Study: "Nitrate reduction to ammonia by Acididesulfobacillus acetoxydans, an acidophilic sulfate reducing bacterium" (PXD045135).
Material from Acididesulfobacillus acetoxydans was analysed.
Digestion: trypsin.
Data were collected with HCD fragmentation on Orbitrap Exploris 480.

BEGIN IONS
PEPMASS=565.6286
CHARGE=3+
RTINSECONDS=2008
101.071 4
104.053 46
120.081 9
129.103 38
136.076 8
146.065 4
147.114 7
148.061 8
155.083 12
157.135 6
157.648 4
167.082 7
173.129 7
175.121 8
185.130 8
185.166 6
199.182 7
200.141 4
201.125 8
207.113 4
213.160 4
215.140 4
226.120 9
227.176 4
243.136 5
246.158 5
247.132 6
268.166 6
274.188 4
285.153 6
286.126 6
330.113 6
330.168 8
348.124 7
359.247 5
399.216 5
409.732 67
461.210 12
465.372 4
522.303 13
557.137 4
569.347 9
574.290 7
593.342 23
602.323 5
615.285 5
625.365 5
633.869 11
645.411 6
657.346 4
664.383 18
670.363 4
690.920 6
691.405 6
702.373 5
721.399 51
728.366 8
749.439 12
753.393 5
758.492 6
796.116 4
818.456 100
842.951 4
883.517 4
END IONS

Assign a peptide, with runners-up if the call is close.
MSEILATMPGAAYIAR - 99%

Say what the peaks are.
y1 175.121, y2 246.158, y3 359.247, y4 522.303, y5 593.342, y6 664.383, y7 721.399, y8 818.456, y8++ 409.732, b3 348.124, b4 461.210, b5 574.290, b3-H2O 330.113, b7-H2O 728.366, internal-PG 155.083, internal-LA-CO 157.135, internal-LA 185.130, internal-IL-CO 199.182, internal-EI-CO 215.140, internal-PGA 226.120, internal-IL 227.176, internal-EI 243.136, internal-MPG 286.126, internal-SEI 330.168, immonium M 104.053, immonium Y 136.076

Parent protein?
Ketoisovalerate oxidoreductase subunit VorA (DEACI_2535, A0A8S0XY86), residues 160 to 175.

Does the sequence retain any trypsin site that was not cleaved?
None.

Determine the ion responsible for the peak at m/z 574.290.
Ion: b5. m/z: 574.290. Corresponds to the first 5 residues (MSEIL), charge 1+.